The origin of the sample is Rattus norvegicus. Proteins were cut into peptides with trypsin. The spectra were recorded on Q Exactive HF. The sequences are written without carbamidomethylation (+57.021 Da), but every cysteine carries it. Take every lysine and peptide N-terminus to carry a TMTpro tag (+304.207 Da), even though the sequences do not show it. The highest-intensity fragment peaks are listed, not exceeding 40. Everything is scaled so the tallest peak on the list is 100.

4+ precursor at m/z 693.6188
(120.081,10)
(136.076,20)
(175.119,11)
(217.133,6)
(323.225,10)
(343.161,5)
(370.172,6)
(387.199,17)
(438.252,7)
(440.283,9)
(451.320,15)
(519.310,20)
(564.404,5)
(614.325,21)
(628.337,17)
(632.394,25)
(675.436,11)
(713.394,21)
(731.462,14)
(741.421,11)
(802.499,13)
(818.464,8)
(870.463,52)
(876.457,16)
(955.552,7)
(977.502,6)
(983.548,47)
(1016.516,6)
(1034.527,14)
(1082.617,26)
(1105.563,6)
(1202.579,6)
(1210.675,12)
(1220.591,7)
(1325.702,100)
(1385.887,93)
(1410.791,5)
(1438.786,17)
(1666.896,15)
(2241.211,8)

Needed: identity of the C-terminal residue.
Arginine, symbol R.

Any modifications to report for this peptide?
No, there is none to report.

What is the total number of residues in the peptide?
A total of 22 residues.

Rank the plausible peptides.
1. EGHIEIVQDLLDAGTYVNIPDR, probability 99%

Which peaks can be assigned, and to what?
136.076 imm(Y), 175.119 y1, 343.161 internal VQD, 370.172 y3-NH3, 387.199 y3, 614.325 y5, 628.337 b3, 713.394 y6, 741.421 b4, 870.463 b5, 876.457 y7, 955.552 a6, 977.502 y8, 983.548 b6, 1016.516 y9-H2O, 1034.527 y9, 1082.617 b7, 1105.563 y10, 1202.579 y11-H2O, 1210.675 b8, 1220.591 y11, 1325.702 b9, 1410.791 a10, 1438.786 b10, 1666.896 b12

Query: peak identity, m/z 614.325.
The ion y5 accounts for m/z 614.325: the last 5 residues (NIPDR), charge 1+.

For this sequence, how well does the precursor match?
0.0 ppm, based on a calculated m/z of 693.6188.

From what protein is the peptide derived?
Kinase D-interacting substrate of 220 kDa (Kidins220, Q9EQG6), residues 246 to 267.

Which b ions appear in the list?
b3, b4, b5, b6, b7, b8, b9, b10 and b12.